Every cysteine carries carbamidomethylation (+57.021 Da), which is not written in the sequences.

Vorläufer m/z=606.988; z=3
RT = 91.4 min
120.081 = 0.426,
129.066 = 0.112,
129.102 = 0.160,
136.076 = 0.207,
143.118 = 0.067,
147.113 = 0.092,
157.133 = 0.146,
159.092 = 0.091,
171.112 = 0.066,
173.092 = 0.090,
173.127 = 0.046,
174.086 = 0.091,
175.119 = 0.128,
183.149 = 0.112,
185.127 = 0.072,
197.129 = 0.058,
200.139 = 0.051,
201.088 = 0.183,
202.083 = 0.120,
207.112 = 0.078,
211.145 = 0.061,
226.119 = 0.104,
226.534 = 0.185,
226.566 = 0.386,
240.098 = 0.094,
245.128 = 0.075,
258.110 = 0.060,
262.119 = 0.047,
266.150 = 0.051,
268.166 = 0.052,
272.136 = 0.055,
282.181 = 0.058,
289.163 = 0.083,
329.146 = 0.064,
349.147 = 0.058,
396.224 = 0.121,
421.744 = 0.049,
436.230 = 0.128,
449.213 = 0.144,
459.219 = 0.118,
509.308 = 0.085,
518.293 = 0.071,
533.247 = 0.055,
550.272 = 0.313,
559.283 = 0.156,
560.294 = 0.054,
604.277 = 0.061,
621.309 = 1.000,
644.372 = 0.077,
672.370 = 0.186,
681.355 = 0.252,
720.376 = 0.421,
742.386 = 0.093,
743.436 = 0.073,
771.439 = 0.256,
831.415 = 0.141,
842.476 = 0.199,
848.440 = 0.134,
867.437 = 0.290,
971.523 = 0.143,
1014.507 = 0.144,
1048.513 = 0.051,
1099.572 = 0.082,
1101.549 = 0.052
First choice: YPGIQLVAEQVANFNR
Match probability: 0.99
Modified residues: none
Calculated monoisotopic mass: 1817.9424 Da
Bond coverage: 11 of 15
Source protein: Monosaccharide ABC transporter substrate-binding protein, CUT2 family (Ferpe_0154, H9U9W4)
Species: Fervidobacterium pennivorans
Neutral mass: 1817.942 Da
Residues the ladder does not order: Y1-Q5
Explained peaks:
120.081 = 0.426 = F immonium,
129.066 = 0.112 = n/a,
129.102 = 0.160 = n/a,
136.076 = 0.207 = Y immonium,
143.118 = 0.067 = int. GI-CO,
147.113 = 0.092 = n/a,
157.133 = 0.146 = n/a,
159.092 = 0.091 = n/a,
171.112 = 0.066 = int. GI,
173.092 = 0.090 = int. AE-CO,
173.127 = 0.046 = n/a,
174.086 = 0.091 = n/a,
175.119 = 0.128 = y1,
183.149 = 0.112 = n/a,
185.127 = 0.072 = n/a,
197.129 = 0.058 = n/a,
200.139 = 0.051 = n/a,
201.088 = 0.183 = int. AE,
202.083 = 0.120 = n/a,
207.112 = 0.078 = n/a,
211.145 = 0.061 = n/a,
226.119 = 0.104 = n/a,
226.534 = 0.185 = n/a,
226.566 = 0.386 = n/a,
240.098 = 0.094 = int. EQ-H2O,
245.128 = 0.075 = n/a,
258.110 = 0.060 = int. EQ,
262.119 = 0.047 = int. NF,
266.150 = 0.051 = n/a,
268.166 = 0.052 = int. PGI,
272.136 = 0.055 = y2-NH3,
282.181 = 0.058 = n/a,
289.163 = 0.083 = y2,
329.146 = 0.064 = int. AEQ,
349.147 = 0.058 = n/a,
396.224 = 0.121 = int. PGIQ,
421.744 = 0.049 = n/a,
436.230 = 0.128 = y3,
449.213 = 0.144 = n/a,
459.219 = 0.118 = n/a,
509.308 = 0.085 = int. PGIQL,
518.293 = 0.071 = n/a,
533.247 = 0.055 = y4-NH3,
550.272 = 0.313 = y4,
559.283 = 0.156 = b5,
560.294 = 0.054 = n/a,
604.277 = 0.061 = y5-NH3,
621.309 = 1.000 = y5,
644.372 = 0.077 = a6,
672.370 = 0.186 = b6,
681.355 = 0.252 = n/a,
720.376 = 0.421 = y6,
742.386 = 0.093 = n/a,
743.436 = 0.073 = n/a,
771.439 = 0.256 = b7,
831.415 = 0.141 = y7-NH3,
842.476 = 0.199 = b8,
848.440 = 0.134 = y7,
867.437 = 0.290 = n/a,
971.523 = 0.143 = b9,
1014.507 = 0.144 = n/a,
1048.513 = 0.051 = y9,
1099.572 = 0.082 = b10,
1101.549 = 0.052 = n/a

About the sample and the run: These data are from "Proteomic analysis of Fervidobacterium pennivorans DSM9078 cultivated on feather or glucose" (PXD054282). Organism: Fervidobacterium pennivorans DSM 9078. Experimental condition: strain: DSM 9078; genome: CP003260. The digestion used trypsin. Acquired on Orbitrap Exploris 480.